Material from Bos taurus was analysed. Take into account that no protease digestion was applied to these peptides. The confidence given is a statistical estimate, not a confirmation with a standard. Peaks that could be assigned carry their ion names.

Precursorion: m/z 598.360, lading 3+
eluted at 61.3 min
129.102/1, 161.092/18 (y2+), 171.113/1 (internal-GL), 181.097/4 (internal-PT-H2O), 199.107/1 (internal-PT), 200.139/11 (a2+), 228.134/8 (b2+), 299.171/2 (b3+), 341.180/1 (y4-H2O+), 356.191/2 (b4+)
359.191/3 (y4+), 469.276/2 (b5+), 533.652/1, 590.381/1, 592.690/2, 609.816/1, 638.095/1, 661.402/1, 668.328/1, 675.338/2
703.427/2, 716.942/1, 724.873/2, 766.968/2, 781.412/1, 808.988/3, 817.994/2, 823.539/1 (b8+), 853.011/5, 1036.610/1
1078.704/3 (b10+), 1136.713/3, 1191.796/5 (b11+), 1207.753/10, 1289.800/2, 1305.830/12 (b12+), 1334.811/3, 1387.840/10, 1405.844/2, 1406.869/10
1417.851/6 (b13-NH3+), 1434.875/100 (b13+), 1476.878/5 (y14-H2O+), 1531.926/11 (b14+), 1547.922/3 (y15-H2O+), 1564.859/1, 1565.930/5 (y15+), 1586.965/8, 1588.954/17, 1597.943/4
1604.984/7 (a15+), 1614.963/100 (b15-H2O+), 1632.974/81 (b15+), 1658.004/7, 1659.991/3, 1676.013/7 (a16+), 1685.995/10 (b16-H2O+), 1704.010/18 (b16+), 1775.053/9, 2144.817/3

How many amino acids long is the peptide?
17 residues.

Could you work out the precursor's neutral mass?
Evaluating 3 × (m/z − 1.00728) gives 1792.058 Da.

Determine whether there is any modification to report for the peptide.
Nope.

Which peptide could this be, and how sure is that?
1. NLAGLKILRVINEPTAA (99%)

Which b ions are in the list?
b2, b3, b4, b5, b8, b10, b11, b12, b13, b14, b15 and b16.

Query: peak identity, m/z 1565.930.
The peak at m/z 1565.930 is the ion y15+, which here means the last 15 residues (AGLKILRVINEPTAA), charge 1+.